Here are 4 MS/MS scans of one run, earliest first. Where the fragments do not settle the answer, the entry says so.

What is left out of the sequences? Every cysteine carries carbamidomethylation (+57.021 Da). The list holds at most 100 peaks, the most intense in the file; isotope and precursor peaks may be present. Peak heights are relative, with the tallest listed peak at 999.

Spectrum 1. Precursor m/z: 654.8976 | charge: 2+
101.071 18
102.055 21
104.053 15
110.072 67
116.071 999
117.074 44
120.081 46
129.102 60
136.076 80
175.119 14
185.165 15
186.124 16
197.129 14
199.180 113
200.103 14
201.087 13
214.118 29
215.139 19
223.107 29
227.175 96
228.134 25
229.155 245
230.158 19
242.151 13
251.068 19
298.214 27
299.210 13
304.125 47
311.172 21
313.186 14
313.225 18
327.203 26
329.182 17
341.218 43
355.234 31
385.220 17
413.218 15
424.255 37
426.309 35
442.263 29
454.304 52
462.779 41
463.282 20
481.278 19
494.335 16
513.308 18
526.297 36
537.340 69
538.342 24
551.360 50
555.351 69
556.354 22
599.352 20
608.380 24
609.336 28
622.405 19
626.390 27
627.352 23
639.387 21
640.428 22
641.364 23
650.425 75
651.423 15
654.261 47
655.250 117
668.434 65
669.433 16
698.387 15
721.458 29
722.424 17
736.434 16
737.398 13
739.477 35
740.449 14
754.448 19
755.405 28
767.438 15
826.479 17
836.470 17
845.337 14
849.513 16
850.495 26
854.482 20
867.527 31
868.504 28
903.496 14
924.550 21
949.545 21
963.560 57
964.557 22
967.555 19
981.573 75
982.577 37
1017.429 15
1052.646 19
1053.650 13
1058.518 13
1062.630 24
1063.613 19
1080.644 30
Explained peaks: no assignments
Ranked matches: none found
Observed mass: 1307.781 Da

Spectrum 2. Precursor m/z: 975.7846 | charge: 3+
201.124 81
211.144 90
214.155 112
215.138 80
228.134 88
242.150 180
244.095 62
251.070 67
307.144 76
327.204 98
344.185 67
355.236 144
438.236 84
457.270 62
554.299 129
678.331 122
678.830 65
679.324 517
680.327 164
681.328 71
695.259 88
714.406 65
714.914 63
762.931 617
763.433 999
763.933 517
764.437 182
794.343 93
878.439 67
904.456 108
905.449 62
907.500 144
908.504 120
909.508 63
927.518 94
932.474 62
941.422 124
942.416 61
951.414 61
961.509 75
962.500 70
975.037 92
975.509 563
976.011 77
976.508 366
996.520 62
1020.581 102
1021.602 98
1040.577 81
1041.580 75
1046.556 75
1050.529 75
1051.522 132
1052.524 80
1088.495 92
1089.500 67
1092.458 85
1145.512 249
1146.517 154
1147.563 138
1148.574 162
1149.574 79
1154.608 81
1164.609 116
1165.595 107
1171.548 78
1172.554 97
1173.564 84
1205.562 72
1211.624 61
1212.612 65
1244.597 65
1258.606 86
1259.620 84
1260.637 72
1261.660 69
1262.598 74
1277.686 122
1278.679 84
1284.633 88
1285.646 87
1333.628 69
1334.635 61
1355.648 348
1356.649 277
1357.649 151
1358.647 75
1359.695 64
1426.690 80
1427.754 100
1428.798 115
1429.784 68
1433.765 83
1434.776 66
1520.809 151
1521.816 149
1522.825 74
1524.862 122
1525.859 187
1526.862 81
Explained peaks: no assignments
Ranked matches: none found
Observed mass: 2924.332 Da

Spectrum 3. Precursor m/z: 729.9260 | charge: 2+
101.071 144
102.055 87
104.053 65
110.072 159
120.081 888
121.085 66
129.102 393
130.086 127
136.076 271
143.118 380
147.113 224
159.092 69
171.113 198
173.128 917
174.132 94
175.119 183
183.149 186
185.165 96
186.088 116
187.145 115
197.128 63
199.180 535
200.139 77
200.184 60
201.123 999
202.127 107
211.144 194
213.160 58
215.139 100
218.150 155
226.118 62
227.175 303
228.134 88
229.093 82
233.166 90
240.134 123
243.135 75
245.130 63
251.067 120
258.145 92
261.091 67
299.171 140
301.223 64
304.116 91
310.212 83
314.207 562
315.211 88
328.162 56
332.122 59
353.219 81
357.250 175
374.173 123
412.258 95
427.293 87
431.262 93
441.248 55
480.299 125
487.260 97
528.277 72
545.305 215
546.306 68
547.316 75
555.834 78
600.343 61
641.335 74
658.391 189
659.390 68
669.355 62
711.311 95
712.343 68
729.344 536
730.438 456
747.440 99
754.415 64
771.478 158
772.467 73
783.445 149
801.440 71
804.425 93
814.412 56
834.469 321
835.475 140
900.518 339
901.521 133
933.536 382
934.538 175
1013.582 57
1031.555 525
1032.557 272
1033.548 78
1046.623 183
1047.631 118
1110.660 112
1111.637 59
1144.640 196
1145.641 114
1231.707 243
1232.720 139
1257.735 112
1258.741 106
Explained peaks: no assignments
Ranked matches: no peptide assigned
Observed mass: 1457.837 Da

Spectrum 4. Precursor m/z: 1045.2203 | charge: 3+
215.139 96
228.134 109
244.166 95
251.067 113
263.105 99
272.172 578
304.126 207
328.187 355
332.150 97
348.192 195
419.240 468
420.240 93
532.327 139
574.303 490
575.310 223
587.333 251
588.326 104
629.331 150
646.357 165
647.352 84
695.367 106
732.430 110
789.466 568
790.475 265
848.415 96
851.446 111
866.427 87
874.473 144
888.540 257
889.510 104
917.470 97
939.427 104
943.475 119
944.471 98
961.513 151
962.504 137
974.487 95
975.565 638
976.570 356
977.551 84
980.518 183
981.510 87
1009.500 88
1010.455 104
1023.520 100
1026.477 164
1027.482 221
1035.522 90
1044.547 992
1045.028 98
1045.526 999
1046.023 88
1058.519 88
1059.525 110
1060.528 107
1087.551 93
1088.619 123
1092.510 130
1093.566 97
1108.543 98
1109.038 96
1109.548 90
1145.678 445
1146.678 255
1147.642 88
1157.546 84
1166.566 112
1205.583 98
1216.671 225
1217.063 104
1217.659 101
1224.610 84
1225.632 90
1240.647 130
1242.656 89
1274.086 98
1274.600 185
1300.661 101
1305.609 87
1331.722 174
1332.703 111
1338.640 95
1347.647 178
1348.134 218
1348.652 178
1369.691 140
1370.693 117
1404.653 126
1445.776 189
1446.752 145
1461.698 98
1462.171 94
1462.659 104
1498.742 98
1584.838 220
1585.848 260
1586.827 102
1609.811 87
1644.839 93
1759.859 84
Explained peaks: no assignments
Ranked matches: not identified
Observed mass: 3132.639 Da

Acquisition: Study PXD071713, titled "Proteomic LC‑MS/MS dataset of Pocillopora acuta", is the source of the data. Sample: Pocillopora acuta. Conditions of this sample: material: whole larvae (pool of 10); time: stage 4 settler. Protease used: trypsin. Spectra were acquired by HCD fragmentation; the instrument was Q Exactive HF.